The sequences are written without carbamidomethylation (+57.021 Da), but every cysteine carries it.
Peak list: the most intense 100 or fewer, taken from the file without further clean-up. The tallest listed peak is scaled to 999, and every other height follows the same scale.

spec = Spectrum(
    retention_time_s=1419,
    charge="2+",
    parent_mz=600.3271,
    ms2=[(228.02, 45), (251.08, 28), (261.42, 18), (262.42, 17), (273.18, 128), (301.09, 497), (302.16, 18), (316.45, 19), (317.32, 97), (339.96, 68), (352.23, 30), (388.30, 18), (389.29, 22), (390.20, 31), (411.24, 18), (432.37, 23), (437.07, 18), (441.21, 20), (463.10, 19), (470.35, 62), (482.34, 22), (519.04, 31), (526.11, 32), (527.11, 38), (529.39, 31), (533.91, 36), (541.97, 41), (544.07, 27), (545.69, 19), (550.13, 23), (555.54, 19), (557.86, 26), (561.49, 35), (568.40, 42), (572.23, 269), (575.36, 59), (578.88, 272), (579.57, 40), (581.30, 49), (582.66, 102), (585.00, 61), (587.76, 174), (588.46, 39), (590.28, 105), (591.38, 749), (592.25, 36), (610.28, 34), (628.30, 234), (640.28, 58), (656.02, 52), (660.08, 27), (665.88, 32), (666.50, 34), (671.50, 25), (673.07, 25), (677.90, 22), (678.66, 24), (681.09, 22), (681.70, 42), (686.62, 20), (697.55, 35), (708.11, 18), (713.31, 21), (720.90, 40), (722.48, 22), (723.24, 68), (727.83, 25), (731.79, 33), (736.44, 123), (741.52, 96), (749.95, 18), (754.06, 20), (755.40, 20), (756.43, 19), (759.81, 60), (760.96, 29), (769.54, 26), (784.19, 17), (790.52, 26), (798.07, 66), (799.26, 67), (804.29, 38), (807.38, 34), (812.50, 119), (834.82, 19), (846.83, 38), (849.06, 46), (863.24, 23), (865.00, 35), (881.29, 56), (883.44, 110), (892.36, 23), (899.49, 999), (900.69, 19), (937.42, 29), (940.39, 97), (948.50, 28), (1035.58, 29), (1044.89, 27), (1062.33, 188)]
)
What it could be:
1. HYSALPVDGLK, probability 99%
PTMs: none; Precursor mass error: +4.2 ppm; Explained intensity: 49%; From protein: serine-type D-Ala-D-Ala carboxypeptidase (dacA1, F9UT98); Protein positions: 253-263; Species: Lactiplantibacillus plantarum
Peaks accounted for:
273.18 → a_2
301.09 → b_2
317.32 → y_3
572.23 → b_5
591.38 → p-H2O 2+
610.28 → y_6-H2O
628.30 → y_6
741.52 → y_7
812.50 → y_8
883.44 → b_8
899.49 → y_9
940.39 → b_9
1035.58 → b_10-H2O

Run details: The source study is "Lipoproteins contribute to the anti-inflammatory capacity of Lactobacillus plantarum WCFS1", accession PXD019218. The sample was obtained from Lactiplantibacillus plantarum WCFS1. Culture supernatant proteins TCA-precipitated, SDS-PAGE, five gel slices per sample, in-gel trypsin digestion, C18 cleanup, nanoLC (EASY-nLC) on LTQ Orbitrap XL, label-free quantitation. Sample details: strain: WCFS1; material: culture supernatant proteins; medium: chemically defined medium; extract: TCA precipitation, SDS-PAGE gel slices; genotype: lgt deletion mutant; fraction: gel slice 5. Proteolysis: trypsin. The fragmentation method was CID. Low-resolution MS/MS; allow 0.5 m/z on fragment masses.